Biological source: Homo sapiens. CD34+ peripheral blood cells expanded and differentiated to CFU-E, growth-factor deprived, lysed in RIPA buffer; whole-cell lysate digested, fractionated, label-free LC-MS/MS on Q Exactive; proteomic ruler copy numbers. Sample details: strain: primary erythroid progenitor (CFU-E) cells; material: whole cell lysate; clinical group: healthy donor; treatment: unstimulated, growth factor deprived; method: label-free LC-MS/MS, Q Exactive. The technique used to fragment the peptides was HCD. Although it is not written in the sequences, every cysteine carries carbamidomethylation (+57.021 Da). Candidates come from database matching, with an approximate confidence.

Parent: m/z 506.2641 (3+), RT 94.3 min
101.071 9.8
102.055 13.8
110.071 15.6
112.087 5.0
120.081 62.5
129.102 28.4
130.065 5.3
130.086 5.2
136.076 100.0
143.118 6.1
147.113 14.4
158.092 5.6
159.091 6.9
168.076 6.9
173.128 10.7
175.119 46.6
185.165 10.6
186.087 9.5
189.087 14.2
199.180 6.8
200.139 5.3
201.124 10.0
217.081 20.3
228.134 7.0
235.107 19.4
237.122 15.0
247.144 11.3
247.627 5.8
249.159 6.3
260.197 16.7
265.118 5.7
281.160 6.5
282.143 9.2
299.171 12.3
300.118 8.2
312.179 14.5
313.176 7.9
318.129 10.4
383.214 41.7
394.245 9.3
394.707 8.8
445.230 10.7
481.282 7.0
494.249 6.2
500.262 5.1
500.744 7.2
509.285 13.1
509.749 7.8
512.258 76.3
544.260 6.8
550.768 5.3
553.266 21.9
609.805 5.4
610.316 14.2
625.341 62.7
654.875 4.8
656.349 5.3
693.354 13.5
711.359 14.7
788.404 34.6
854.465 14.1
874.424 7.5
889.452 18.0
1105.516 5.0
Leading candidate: QGLLSETYLEAHR (confident, 99%)
Chemical formula: C66H105N19O22
Theoretical neutral mass: 1515.7682 Da
Explained intensity: 73%
Taxon: Homo sapiens
Residues whose order the peaks leave open: Q1-G2
Identified fragments: 136.076 imm. Y, 512.258 y4, 625.341 y5, 175.119 y1, 383.214 y3, 788.404 y6, 553.266 y9²⁺, 217.081 internal SE, 889.452 y7, 110.071 imm. H, 237.122 internal TY-CO, 711.359 b7-H2O, 312.179 y2, 610.316 b6-H2O, 189.087 internal SE-CO, 102.055 imm. E, 299.171 b3, 173.128 internal LS-CO, 445.230 y7²⁺, 318.129 internal SET, 201.124 internal LS, 101.071 a1, 186.087 b2, 394.245 b4-H2O, 282.143 b3-NH3, 394.707 y6²⁺, 300.118 internal SET-H2O, 313.176 y5²⁺, 509.749 y8²⁺, 874.424 b8-H2O, 500.744 y8-H2O²⁺, 168.076 b2-H2O, 544.260 y9-H2O²⁺, 281.160 b3-H2O, 494.249 y4-H2O, 247.627 y4-H2O²⁺, 265.118 internal TY, 158.092 a2, 609.805 y10²⁺, 500.262 parent-H2O³⁺, 1105.516 y9, 112.087 imm. R-NH3